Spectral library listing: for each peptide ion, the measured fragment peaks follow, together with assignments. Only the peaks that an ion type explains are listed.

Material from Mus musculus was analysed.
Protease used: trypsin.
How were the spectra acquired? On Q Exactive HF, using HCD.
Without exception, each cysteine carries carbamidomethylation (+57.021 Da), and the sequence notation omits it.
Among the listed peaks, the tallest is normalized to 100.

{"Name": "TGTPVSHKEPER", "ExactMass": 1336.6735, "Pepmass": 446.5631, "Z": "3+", "peakList": [[539.784,100,"y9^2"],[401.213,88,"y3"],[658.347,81,"y5"],[175.118,73,"y1"],[159.076,71,"b2"],[530.255,58,"y4"],[882.440,56,"y7"],[441.724,55,"y7^2"],[169.133,52,"internal-PV-CO"],[131.081,32,"a2"],[398.208,29,"y6^2"],[225.098,29,"internal-SH"],[795.406,29,"y6"],[491.259,28,"y8^2"],[197.128,18,"internal-PV"],[609.813,17,"y11-H2O^2"],[981.502,16,"y8"],[360.191,15,"y9^3"],[482.237,13,"internal-SHKE"],[260.124,12,"b3"],[353.191,11,"internal-SHK"]]}
Assignment confidence: 99%

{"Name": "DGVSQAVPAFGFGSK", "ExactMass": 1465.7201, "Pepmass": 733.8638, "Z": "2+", "peakList": [[810.410,100,"y8"],[129.102,33,"y1-H2O"],[147.113,25,"y1"],[495.256,23,"y5"],[287.134,23,"internal-SQA"],[980.512,20,"y10"],[642.318,19,"y6"],[909.476,19,"y9"],[120.081,19,"imm F"],[272.122,18,"b3"],[244.128,17,"a3"],[130.086,15,"y1-NH3"],[291.165,12,"y3"],[438.232,11,"y4"],[173.055,10,"b2"],[558.249,6,"b6"]]}
Assignment confidence: 99%

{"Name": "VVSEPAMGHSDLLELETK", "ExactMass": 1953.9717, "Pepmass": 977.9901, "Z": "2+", "peakList": [[171.148,100,"a2"],[248.160,96,"y2"],[199.143,87,"b2"],[147.112,69,"y1"],[1540.757,69,"y14"],[129.102,69,"y1-H2O"],[770.880,60,"y14^2"],[169.097,51,"internal-PA"],[1241.631,50,"y11"],[286.175,42,"b3"],[268.165,38,"b3-H2O"],[1047.555,34,"y9"],[130.086,34,"y1-NH3"],[359.189,30,"y3-H2O"],[377.202,26,"y3"],[490.283,26,"y4"],[217.081,24,"internal-SE"],[243.132,22,"internal-LE"],[397.208,22,"b4-H2O"],[215.138,21,"internal-LE-CO"],[845.497,20,"y7"],[1465.692,17,"b14"],[1185.612,11,"y10+i"],[298.139,11,"internal-EPA"],[619.328,11,"y5"],[1372.678,11,"y12"],[314.133,10,"internal-SEP"],[1184.602,10,"y10"],[141.102,9,"internal-PA-CO"]]}
Assignment confidence: 99%

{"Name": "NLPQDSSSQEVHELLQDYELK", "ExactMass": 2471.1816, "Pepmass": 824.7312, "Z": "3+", "peakList": [[200.139,100,"a2"],[136.075,69,"imm Y"],[226.118,30,"internal-PQ"],[260.196,29,"y2"],[129.102,29,"y1-H2O"],[147.113,28,"y1"],[341.145,27,"internal-PQD"],[244.092,23,"internal-QD"],[552.303,21,"y4"],[1287.646,20,"y10"],[228.134,17,"b2"],[1150.607,16,"y9"],[908.480,16,"y7"],[130.086,15,"y1-NH3"],[1021.545,14,"y8"],[198.123,13,"internal-PQ-CO"],[1123.031,11,"y19^2"],[1010.474,11,"y17^2"],[795.388,10,"y6"],[216.097,10,"internal-SQ"],[667.328,10,"y5"]]}
Assignment confidence: 99%